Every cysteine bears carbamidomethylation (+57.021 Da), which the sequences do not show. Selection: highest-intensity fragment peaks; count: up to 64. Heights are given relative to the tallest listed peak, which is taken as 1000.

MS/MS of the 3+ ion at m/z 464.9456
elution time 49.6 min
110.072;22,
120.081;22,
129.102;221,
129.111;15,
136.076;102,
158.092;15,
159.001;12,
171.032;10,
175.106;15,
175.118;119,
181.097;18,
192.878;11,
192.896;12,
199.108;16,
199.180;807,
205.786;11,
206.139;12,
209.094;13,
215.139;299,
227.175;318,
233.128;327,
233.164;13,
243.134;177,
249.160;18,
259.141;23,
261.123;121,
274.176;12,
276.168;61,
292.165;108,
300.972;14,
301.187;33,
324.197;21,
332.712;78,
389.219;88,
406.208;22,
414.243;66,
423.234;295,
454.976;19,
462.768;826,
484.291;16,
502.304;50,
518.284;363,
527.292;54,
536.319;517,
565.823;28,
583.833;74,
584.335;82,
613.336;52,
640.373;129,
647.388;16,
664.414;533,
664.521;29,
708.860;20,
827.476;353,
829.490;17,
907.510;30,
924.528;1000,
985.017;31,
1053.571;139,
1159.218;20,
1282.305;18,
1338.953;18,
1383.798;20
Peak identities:
y4 536.319
y5 664.414
y5(2+) 332.712
y6 827.476
y6(2+) 414.243
y7 924.528
y7(2+) 462.768
y8 1053.571
y8(2+) 527.292
y9(2+) 583.833
y10(2+) 640.373
b2 227.175
y2-17 243.134
y5-17 647.388
y5-17(2+) 324.197
y7-17 907.510
y8-18(2+) 518.284
a2 199.180
Y immonium 136.076
y9(2+) M+1 584.335
Possible identities:
1. ILLEPYKYLLQ 0.90
PTMs: none | Molecular formula: C69H109N13O17 | Precursor mass error: +6.1 ppm | Explained intensity: 71% | Bonds covered: 7 of 10 | Protein match: Geranylgeranyl pyrophosphate synthase (GGPS1, O95749) | Position in protein: 11-21 | Species: Homo sapiens | Order taken from the database: Y8-Q11

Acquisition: Sample: Homo sapiens. Fragmentation type: HCD.